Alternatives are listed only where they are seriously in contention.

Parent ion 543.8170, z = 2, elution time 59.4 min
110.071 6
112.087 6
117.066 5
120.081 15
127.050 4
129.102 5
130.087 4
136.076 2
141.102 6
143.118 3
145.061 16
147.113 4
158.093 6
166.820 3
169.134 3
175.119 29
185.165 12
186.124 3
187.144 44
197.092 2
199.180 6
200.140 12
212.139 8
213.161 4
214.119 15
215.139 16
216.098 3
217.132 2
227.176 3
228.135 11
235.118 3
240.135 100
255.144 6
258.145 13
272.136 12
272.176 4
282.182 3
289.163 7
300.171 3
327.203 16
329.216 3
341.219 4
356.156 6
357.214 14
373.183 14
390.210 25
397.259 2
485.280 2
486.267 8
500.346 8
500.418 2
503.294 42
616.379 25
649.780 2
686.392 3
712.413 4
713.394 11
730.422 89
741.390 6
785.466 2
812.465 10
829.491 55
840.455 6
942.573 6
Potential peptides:
1) [+43.0058]-TIVNILTNR 99%
Formula: C46H83N15O15
Theoretical neutral mass: 1085.6193 Da
Precursor error: +0.1 ppm
Taxon: Homo sapiens
Order not fixed by the main ion series: none
Annotation: 112.09 immonium R-NH3, 117.07 a1, 145.06 b1, 158.09 y1-NH3, 175.12 y1, 185.17 internal IV-CO, 186.12 internal VN-CO, 187.14 internal LT-CO, 199.18 internal IL-CO, 200.14 internal NI-CO, 213.16 internal IV, 214.12 internal VN, 215.14 internal LT, 216.10 internal TN, 227.18 internal IL, 228.14 internal NI, 240.14 b2-H2O, 258.15 b2, 272.14 y2-NH3, 289.16 y2, 327.20 internal IVN, 329.22 a3, 341.22 internal NIL, 357.21 b3, 373.18 y3-NH3, 390.21 y3, 485.28 y4-H2O, 486.27 y4-NH3, 503.29 y4, 616.38 y5, 712.41 y6-H2O, 713.39 y6-NH3, 730.42 y6, 812.47 y7-NH3, 829.49 y7, 942.57 y8

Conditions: The sample was prepared from Homo sapiens. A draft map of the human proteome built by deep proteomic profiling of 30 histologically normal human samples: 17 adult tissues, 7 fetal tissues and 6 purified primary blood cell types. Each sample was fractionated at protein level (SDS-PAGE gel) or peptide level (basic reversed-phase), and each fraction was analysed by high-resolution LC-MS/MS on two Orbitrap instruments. Conditions of this sample: clinical group: histologically normal; time: adult; material: monocytes; extract: basic reversed-phase peptide fractionation; method: basic reversed-phase fractionation, LTQ Orbitrap Velos; fraction: 03. Dissociation method: HCD.